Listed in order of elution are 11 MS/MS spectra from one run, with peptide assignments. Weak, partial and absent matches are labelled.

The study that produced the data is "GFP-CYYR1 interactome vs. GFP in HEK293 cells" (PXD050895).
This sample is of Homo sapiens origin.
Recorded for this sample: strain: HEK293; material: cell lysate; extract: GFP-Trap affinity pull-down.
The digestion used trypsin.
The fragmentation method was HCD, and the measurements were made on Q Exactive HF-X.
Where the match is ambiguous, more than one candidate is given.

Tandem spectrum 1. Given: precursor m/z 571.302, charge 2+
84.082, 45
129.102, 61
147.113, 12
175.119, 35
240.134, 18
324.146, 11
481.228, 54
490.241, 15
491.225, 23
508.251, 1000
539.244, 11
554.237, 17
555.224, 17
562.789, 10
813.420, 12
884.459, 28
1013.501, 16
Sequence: KEAGGGGVGGPGAK
Certainty: strong, 90%
Other contenders: -
Formula: C47H80N16O17 | Source protein: SERPINE1 mRNA-binding protein 1 (SERBP1, Q8NC51)
Peak assignments:
| m/z | ion |
|---|---|
| 84.08 | Imm-K-NH3 |
| 129.10 | y1-H2O |
| 147.11 | y1 |
| 240.13 | b2-H2O |
| 562.79 | prec-NH3^2 |
| 813.42 | y11 |
| 884.46 | y12 |
| 1013.50 | y13 |

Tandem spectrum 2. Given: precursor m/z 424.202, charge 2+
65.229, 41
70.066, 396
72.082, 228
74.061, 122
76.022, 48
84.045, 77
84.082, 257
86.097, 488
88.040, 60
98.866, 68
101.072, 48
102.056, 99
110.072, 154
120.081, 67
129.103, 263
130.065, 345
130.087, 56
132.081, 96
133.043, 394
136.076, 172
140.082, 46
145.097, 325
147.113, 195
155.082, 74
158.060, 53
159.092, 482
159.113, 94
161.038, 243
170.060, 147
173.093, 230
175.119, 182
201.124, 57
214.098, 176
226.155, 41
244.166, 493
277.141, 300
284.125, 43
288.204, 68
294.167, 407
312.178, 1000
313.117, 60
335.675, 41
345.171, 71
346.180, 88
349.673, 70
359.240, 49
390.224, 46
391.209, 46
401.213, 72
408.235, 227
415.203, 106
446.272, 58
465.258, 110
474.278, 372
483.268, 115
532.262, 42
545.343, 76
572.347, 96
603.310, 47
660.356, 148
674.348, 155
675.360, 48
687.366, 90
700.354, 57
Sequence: GCDGGTIPK
Certainty: strong, 95%
Other contenders: -
Formula: C34H58N10O13S | Source protein: Replication termination factor 2 (RTF2, Q9BY42)
Peak assignments:
| m/z | ion |
|---|---|
| 70.07 | Imm-P |
| 74.06 | Imm-T |
| 84.08 | Imm-K-NH3 |
| 86.10 | Imm-L/I |
| 88.04 | Imm-D |
| 129.10 | y1-H2O |
| 130.09 | y1-NH3 |
| 133.04 | a2 |
| 147.11 | y1 |
| 161.04 | b2 |
| 226.16 | y2-H2O |
| 244.17 | y2 |
| 335.68 | y7-NH3^2 |
| 415.20 | prec-H2O^2 |
| 572.35 | y6 |
| 687.37 | y7 |

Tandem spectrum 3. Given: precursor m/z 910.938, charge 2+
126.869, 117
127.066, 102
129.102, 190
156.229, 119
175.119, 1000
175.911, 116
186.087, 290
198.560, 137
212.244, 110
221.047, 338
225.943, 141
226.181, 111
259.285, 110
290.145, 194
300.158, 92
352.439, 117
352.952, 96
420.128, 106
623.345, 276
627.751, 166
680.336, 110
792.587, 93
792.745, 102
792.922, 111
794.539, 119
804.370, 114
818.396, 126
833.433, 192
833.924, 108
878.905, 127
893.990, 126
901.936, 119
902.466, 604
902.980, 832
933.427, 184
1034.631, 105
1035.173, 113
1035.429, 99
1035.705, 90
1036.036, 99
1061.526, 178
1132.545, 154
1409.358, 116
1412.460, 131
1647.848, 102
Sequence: ANFENLAKEKEQEDR
Certainty: very strong, 99%
Other contenders: -
Formula: C76H121N23O29 | Source protein: Src substrate cortactin (CTTN, Q14247)
Peak assignments:
| m/z | ion |
|---|---|
| 175.12 | y1 |
| 186.09 | b2 |
| 290.15 | y2 |
| 680.34 | y11^2 |
| 804.37 | y6 |
| 818.40 | y13^2 |
| 901.94 | prec-H2O^2 |
| 933.43 | y7 |
| 1061.53 | y8 |
| 1132.55 | y9 |

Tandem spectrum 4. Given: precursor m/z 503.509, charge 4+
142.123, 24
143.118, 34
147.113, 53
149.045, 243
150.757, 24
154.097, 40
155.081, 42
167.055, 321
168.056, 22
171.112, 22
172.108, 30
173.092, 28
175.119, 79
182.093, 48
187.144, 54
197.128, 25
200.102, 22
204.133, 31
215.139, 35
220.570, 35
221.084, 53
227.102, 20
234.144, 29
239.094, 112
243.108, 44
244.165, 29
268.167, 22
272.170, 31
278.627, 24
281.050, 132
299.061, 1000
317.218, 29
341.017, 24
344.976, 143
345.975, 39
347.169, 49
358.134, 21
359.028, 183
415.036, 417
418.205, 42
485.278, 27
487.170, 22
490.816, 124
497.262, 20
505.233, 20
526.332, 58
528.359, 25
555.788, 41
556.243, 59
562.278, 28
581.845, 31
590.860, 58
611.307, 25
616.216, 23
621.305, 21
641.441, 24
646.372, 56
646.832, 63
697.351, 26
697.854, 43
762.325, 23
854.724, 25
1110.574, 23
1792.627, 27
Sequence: NQDEESQEAPELLKRPK
Certainty: strong, 90%
Other contenders: -
Formula: C84H139N25O32 | Source protein: ATP-binding cassette sub-family F member 1 (ABCF1, Q8NE71)
Peak assignments:
| m/z | ion |
|---|---|
| 147.11 | y1 |
| 243.11 | b2 |
| 244.17 | y2 |
| 358.13 | b3 |
| 487.17 | b4 |
| 490.82 | y8^2 |
| 526.33 | y9^2 |
| 528.36 | y4 |
| 581.85 | y10-H2O^2 |
| 590.86 | y10^2 |
| 616.22 | b5 |
| 641.44 | y5 |
| 646.37 | y11-NH3^2 |

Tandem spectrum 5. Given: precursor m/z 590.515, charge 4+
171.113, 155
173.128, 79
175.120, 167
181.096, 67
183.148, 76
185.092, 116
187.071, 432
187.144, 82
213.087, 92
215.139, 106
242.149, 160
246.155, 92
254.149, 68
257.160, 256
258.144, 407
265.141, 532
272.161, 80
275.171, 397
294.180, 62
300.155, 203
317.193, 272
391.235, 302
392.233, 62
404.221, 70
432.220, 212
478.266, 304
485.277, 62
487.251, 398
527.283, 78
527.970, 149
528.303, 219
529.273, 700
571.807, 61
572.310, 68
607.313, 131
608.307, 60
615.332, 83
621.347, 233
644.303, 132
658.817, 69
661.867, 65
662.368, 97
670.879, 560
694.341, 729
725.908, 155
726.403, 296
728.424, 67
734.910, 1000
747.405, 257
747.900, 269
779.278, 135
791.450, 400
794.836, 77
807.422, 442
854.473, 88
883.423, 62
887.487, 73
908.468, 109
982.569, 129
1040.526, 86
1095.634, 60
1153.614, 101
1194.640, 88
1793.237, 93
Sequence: GISCM(+15.99)NTTLSESPFKCDPDAAR
Certainty: strong, 90%
Other contenders: -
Formula: C96H155N27O36S3 | Source protein: Inorganic pyrophosphatase (PPA1, Q15181)
Peak assignments:
| m/z | ion |
|---|---|
| 171.11 | b2 |
| 175.12 | y1 |
| 246.16 | y2 |
| 258.14 | b3 |
| 265.14 | y5^2 |
| 317.19 | y3 |
| 432.22 | y4 |
| 529.27 | y5 |
| 644.30 | y6 |
Another precursor seems to contribute: DAIQVVREELKPDQK (3+, m/z 589.99): b2 187.07, y2 275.17, b3 300.16, y4 487.25, b5 527.28, b10 1153.61

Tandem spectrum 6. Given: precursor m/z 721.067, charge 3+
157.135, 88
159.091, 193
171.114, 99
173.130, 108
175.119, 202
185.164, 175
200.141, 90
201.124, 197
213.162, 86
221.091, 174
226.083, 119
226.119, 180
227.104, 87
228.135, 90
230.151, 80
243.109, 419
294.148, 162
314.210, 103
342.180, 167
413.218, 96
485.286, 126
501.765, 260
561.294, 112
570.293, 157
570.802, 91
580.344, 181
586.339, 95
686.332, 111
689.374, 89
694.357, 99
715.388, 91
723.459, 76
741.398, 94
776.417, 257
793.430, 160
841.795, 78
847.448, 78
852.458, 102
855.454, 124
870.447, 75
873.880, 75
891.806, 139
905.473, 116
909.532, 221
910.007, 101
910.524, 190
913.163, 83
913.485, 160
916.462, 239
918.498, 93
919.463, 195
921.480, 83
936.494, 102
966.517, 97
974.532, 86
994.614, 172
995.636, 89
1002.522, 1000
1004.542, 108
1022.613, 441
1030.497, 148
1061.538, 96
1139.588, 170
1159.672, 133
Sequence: GRIPVLSWIHPESQATITR
Certainty: strong, 90%
Other contenders: -
Formula: C97H157N29O27 | Source protein: Phosphatidylinositol-3,5-bisphosphate 3-phosphatase MTMR2 (MTMR2, Q13614)
Peak assignments:
| m/z | ion |
|---|---|
| 159.09 | Imm-W |
| 175.12 | y1 |
| 501.77 | y9^2 |
| 561.29 | y10-H2O^2 |
| 570.29 | y10^2 |
| 580.34 | b10^2 |
| 715.39 | prec-NH3^3 |
| 723.46 | b7 |
| 776.42 | y7 |
| 905.47 | y8 |
| 909.53 | b8 |
| 974.53 | y17^2 |
| 994.61 | a9 |
| 1002.52 | y9 |
| 1022.61 | b9 |
| 1139.59 | y10 |
| 1159.67 | b10 |

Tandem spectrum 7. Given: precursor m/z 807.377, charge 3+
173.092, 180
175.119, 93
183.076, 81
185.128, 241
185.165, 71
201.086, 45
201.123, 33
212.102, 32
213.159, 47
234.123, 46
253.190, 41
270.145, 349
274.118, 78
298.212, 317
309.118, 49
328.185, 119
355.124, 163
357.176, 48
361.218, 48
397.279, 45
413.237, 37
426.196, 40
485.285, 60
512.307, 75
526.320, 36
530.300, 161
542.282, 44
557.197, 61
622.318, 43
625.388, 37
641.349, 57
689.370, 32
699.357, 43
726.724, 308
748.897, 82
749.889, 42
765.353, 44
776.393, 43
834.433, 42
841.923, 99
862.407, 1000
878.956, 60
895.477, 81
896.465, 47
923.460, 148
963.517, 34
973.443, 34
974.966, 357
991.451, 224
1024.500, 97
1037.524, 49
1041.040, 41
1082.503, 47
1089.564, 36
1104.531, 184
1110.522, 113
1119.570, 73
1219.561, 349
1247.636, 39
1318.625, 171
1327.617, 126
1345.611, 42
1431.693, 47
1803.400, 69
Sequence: EAGDVCYADVYRDGTGVVEFVR
Certainty: strong, 90%
Other contenders: -
Formula: C105H158N28O36S | Source protein: Serine/arginine-rich splicing factor 1 (SRSF1, Q07955)
Peak assignments:
| m/z | ion |
|---|---|
| 173.09 | a2 |
| 175.12 | y1 |
| 183.08 | b2-H2O |
| 201.09 | b2 |
| 328.19 | internal-VVE |
| 355.12 | b4-H2O |
| 557.20 | b6-H2O |
| 699.36 | y12^2 |
| 748.90 | y13^2 |
| 841.92 | y15^2 |
| 923.46 | y16^2 |
| 963.52 | y9 |
| 974.97 | y17^2 |
| 1024.50 | y18^2 |
| 1110.52 | y20^2 |

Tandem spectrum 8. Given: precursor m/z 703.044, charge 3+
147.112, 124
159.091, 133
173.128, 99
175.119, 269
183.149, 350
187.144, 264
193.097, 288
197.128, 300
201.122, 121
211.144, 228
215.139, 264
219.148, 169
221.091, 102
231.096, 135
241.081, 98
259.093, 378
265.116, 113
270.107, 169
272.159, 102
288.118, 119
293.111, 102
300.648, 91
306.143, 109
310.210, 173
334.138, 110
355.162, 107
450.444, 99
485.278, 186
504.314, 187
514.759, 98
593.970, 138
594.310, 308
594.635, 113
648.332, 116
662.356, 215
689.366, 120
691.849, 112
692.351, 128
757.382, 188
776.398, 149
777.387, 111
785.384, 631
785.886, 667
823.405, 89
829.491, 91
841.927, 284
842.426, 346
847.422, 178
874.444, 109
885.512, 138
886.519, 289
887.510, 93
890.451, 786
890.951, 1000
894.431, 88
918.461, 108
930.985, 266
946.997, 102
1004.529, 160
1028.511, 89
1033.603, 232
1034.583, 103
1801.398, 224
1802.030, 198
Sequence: LTLPLGGAAAVDEYLEYRR
Certainty: strong, 90%
Other contenders: -
Formula: C95H151N25O29 | Source protein: Protein FAM221A (FAM221A, A4D161)
Peak assignments:
| m/z | ion |
|---|---|
| 175.12 | y1 |
| 187.14 | a2 |
| 197.13 | b2-H2O |
| 215.14 | b2 |
| 310.21 | b3-H2O |
| 514.76 | y7^2 |
| 593.97 | y16^3 |
| 785.38 | y14^2 |
| 785.89 | y14^2 iso1 |
| 841.93 | y15^2 |
| 842.43 | y15^2 iso1 |
| 890.45 | y16^2 |
| 890.95 | y16^2 iso1 |
| 947.00 | y17^2 |
| 1028.51 | y7 |

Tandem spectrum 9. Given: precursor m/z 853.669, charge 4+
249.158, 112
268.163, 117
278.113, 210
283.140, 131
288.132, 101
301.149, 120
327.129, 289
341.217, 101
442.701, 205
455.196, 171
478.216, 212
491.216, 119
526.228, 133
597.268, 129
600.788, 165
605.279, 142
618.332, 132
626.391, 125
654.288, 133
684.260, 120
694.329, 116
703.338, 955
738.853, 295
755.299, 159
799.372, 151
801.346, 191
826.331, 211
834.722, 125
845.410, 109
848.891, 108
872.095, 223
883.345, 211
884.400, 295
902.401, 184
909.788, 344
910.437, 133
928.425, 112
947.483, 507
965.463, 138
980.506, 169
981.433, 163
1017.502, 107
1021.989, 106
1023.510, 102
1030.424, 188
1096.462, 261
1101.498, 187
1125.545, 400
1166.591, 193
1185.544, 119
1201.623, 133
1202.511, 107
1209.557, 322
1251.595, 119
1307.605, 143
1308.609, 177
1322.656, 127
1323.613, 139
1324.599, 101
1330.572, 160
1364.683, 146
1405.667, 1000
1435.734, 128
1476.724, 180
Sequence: AAYNVTLLNFM(+15.99)DPQKMPYLKEEPYFGMGK
Certainty: weak, 55%
Other contenders: -
Peak assignments:
| m/z | ion |
|---|---|
| 288.13 | b3-H2O |
| 799.37 | y7 |
| 845.41 | y14^2 |
| 928.43 | y8 |
| 1021.99 | y17^2 |
| 1185.54 | y10 |

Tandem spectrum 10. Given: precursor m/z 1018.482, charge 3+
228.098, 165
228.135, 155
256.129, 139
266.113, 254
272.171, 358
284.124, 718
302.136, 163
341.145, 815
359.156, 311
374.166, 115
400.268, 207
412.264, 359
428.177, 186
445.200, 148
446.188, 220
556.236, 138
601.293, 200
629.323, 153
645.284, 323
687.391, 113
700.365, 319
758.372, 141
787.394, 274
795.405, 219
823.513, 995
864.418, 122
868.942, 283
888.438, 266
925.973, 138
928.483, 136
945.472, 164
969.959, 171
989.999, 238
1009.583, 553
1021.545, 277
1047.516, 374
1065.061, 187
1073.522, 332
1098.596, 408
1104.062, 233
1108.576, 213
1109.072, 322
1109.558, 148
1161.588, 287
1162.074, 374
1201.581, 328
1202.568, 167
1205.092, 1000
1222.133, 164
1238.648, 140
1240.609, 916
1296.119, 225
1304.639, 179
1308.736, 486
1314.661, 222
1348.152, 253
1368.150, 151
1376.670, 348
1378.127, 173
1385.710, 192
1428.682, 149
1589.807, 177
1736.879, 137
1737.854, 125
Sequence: (+42.01)-ASTGSQASDIDEIFGFFNDGEPPTKKPR
Certainty: strong, 90%
Other contenders: -
Formula: C134H201N35O47 | Source protein: Protein FAM118B (FAM118B, Q9BPY3)
Peak assignments:
| m/z | ion |
|---|---|
| 272.17 | y2 |
| 284.12 | b3-H2O |
| 302.14 | b3 |
| 341.15 | b4-H2O |
| 359.16 | b4 |
| 374.17 | internal-TGSQ |
| 400.27 | y3 |
| 412.26 | y7^2 |
| 428.18 | b5-H2O |
| 446.19 | b5 |
| 556.24 | b6-H2O |
| 645.28 | b7 |
| 795.41 | y14^2 |
| 823.51 | y7 |
| 868.94 | y15^2 |
| 990.00 | y17^2 |
| 1009.58 | y9 |
| 1047.52 | y18^2 |
| 1104.06 | y19^2 |
| 1205.09 | y21^2 |
| 1238.65 | y11 |
| 1240.61 | y22^2 |
| 1296.12 | y23-NH3^2 |
| 1304.64 | y23^2 |
| 1348.15 | y24^2 |
| 1368.15 | y25-NH3^2 |
| 1376.67 | y25^2 |
| 1385.71 | y12 |
| 1589.81 | y14 |
| 1736.88 | y15 |

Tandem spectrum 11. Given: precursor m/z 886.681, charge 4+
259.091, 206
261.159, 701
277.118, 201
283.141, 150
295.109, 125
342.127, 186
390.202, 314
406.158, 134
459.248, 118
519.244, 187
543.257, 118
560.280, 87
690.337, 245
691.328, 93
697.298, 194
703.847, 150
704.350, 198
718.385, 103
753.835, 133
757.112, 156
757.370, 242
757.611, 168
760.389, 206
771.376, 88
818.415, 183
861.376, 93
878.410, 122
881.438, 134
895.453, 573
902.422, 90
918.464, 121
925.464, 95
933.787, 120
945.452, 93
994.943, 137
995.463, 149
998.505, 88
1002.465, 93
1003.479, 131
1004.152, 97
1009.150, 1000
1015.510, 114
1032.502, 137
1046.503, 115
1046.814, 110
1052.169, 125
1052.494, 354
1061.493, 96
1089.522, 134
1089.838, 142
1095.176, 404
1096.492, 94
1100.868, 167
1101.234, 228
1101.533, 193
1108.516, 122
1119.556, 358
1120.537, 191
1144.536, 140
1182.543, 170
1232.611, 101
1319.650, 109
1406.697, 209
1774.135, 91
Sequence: LFEEPEDPSNRSFFSEIISSISDVKFSHSGR
Certainty: very strong, 99%
Other contenders: -
Formula: C157H235N41O53 | Source protein: Serine/threonine-protein phosphatase 2A 55 kDa regulatory subunit B alpha isoform (PPP2R2A, P63151)
Peak assignments:
| m/z | ion |
|---|---|
| 259.09 | internal-EE |
| 261.16 | b2 |
| 277.12 | internal-FE |
| 342.13 | internal-PED |
| 390.20 | b3 |
| 406.16 | internal-FEE |
| 459.25 | y8^2 |
| 519.24 | b4 |
| 543.26 | y5 |
| 560.28 | y10^2 |
| 690.34 | y6 |
| 703.85 | y13^2 |
| 704.35 | y13^2 iso1 |
| 760.39 | y14^2 |
| 818.42 | y7 |
| 881.44 | y16^2 |
| 895.45 | y24^3 |
| 933.79 | y25^3 |
| 998.51 | y18^2 |
| 1009.15 | y27^3 |
| 1015.51 | y9-NH3 |
| 1032.50 | y9 |
| 1052.17 | y28^3 |
| 1052.49 | y28^3 iso1 |
| 1095.18 | y29^3 |
| 1101.53 | y10-H2O |
| 1119.56 | y10 |
| 1232.61 | y11 |
| 1319.65 | y12 |
| 1406.70 | y13 |